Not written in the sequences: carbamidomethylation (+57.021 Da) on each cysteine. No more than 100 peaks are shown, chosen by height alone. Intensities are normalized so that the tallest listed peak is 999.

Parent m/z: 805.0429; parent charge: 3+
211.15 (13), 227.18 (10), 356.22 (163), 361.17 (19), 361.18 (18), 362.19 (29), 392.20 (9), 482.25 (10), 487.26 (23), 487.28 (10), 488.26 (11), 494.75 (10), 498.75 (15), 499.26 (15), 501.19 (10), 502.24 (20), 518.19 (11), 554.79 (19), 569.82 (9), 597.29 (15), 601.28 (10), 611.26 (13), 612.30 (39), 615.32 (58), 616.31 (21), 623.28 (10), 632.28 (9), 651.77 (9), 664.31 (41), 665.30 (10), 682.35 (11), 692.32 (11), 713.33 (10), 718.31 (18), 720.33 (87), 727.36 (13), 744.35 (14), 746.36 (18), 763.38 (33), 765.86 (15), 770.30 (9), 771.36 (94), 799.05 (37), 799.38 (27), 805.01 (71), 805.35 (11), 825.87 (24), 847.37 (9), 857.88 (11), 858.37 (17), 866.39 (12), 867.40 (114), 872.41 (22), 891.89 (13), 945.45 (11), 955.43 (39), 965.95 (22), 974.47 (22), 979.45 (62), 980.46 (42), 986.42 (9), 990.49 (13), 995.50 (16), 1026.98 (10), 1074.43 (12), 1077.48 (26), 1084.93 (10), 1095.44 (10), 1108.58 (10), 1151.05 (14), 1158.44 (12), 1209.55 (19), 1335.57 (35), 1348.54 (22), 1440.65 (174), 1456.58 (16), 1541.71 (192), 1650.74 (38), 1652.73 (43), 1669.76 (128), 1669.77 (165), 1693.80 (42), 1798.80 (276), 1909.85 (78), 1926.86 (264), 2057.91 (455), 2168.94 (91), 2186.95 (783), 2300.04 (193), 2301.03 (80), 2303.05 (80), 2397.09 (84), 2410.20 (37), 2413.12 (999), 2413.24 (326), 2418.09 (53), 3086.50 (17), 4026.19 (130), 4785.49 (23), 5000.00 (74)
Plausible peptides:
  LLEMQEQTGCDIKFPFDEGR (99%)
Modified residues: only the fixed ones
Explained intensity: 70%
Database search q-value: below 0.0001
Neutral mass: 2412.107 Da
Residues whose order the peaks leave open: F16-D17, E18-R20
Interpreted peaks:
- 361.18: y3
- 623.28: y5
- 720.33: y6
- 867.40: y7
- 995.50: y8
- 1108.58: y9
- 554.79: y9^2
- 612.30: y10^2
- 692.32: y11^2
- 1440.65: y12
- 1541.71: y13
- 771.36: y13^2
- 1669.76: y14
- 1798.80: y15
- 1926.86: y16
- 2057.91: y17
- 2186.95: y18
- 2300.04: y19
- 227.18: b2
- 356.22: b3
- 487.26: b4
- 615.32: b5
- 872.41: b7
- 1693.80: b14
- 1026.98: b17^2
- 1652.73: y14-17
- 1909.85: y16-17
- 955.43: y16-17^2
- 2168.94: y18-18
- 799.05: precursor-18^3
- 2413.12: precursor
- 392.20: internal FPF
- 518.19: internal EMQE
- 488.26: b4 iso1
- 799.38: precursor-18^3 iso1
- 2301.03: y19 iso1

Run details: The sample was taken from Adineta vaga. Conditions of this sample: material: whole animal soluble protein extract. enzyme=trypsin. The experiment used timsTOF Pro as its mass spectrometer.